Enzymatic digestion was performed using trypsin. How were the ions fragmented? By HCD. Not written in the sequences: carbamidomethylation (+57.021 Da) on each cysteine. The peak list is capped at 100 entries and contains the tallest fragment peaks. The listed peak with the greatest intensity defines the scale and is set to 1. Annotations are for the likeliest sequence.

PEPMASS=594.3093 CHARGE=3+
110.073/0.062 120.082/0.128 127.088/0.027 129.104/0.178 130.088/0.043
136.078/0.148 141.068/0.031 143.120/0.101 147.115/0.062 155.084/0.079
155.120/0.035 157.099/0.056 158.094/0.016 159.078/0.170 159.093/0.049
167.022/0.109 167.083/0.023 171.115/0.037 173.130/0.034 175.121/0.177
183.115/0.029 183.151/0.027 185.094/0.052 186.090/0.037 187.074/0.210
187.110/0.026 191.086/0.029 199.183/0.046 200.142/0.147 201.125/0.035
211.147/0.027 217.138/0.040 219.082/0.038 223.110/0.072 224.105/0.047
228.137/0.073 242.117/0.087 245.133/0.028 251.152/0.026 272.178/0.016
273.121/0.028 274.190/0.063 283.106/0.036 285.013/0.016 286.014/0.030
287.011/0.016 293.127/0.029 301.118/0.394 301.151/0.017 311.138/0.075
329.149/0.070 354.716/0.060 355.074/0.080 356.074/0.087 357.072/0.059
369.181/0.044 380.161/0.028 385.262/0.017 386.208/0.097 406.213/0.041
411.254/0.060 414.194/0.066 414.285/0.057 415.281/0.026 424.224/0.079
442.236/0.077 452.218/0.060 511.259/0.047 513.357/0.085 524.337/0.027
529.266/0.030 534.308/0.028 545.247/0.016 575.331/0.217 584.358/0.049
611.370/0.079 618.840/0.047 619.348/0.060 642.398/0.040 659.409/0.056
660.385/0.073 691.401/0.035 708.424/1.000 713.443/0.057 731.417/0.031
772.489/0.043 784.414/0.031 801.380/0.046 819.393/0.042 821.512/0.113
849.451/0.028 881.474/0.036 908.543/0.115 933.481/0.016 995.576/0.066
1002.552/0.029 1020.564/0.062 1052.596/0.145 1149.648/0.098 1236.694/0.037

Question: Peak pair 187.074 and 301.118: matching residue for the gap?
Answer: A residue mass of 114.043, that of asparagine (N), matches the observed gap of 114.044.

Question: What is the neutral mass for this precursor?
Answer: 1779.906 Da, obtained as 3 × (m/z − 1.00728).

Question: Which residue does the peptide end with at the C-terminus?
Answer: Arginine (R).

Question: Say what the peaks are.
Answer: 175.121 y1 | 274.190 y2 | 411.254 y3 | 524.337 y4 | 611.370 y5 | 708.424 y6 | 354.716 y6++ | 821.512 y7 | 908.543 y8 | 995.576 y9 | 1052.596 y10 | 1149.648 y11 | 575.331 y11++ | 1236.694 y12 | 618.840 y12++ | 187.074 b2 | 301.118 b3 | 545.247 b5 | 158.094 y1-NH3 | 691.401 y6-NH3 | 283.106 b3-H2O | 159.078 a2 | 273.121 a3 | 127.088 internal PG-CO | 155.084 internal PG | 157.099 internal SP-CO | 167.083 internal SP-H2O | 173.130 internal SL-CO | 183.115 internal SL-H2O | 183.151 internal LP-CO | 185.094 internal SP | 186.090 internal AN | 191.086 internal MS-CO | 200.142 internal NI-CO | 201.125 internal SL | 211.147 internal LP | 217.138 internal IM-CO | 219.082 internal MS | 224.105 internal SPG-H2O | 228.137 internal NI | 242.117 internal SPG | 245.133 internal IM | 251.152 internal LH | 329.149 internal SPGS | 442.236 internal PGSSL | 534.308 internal PSLHV | 110.073 Imm-H | 619.348 y12++ isotope

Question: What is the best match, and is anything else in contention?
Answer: {"DANIMSPGSSLPSLHVR": "confident, 99%"}

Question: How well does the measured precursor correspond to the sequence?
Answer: The calculated value is m/z 594.3052, and the resulting error is +6.9 ppm.